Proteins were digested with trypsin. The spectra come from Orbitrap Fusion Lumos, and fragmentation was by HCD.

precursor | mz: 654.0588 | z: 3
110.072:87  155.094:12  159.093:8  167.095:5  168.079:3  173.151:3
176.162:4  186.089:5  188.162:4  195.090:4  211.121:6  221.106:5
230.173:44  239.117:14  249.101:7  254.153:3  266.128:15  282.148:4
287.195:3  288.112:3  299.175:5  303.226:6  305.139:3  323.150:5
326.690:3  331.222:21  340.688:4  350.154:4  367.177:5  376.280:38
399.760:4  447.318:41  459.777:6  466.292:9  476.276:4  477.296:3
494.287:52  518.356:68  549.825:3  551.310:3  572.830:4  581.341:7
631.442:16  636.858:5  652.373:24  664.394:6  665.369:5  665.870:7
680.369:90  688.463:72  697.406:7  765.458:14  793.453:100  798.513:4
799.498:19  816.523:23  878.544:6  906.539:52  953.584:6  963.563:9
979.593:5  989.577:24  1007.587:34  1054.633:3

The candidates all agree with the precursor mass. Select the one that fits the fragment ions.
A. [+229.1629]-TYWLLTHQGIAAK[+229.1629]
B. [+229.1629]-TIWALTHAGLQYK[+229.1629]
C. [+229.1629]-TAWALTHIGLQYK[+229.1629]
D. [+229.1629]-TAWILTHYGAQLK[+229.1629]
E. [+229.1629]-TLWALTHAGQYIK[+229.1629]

A = [+229.1629]-TYWLLTHQGIAAK[+229.1629]. The counts of b and y ions that match are 18 for A, 2 for B, 2 for C, 4 for D and 2 for E.

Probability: 99%
Assignments: 110.072 H immonium; 159.093 W immonium; 186.089 internal QG; 211.121 internal TH-CO; 221.106 internal TH-H2O; 230.173 tag ion; 239.117 internal TH; 266.128 internal HQ; 299.175 internal QGI; 303.226 a1; 323.150 internal HQG; 331.222 b1; 350.154 internal YW; 367.177 internal THQ; 376.280 y1; 447.318 y2; 466.292 a2; 476.276 b2-H2O; 477.296 y7 2+; 494.287 b2; 518.356 y3; 572.830 b7 2+; 631.442 y4; 636.858 b8 2+; 652.373 a3; 665.369 b9 2+; 665.870 b9 2+ M+1; 680.369 b3; 688.463 y5; 765.458 a4; 793.453 b4; 799.498 y6-NH3; 816.523 y6; 878.544 a5; 906.539 b5; 953.584 y7; 979.593 a6; 989.577 b6-H2O; 1007.587 b6; 1054.633 y8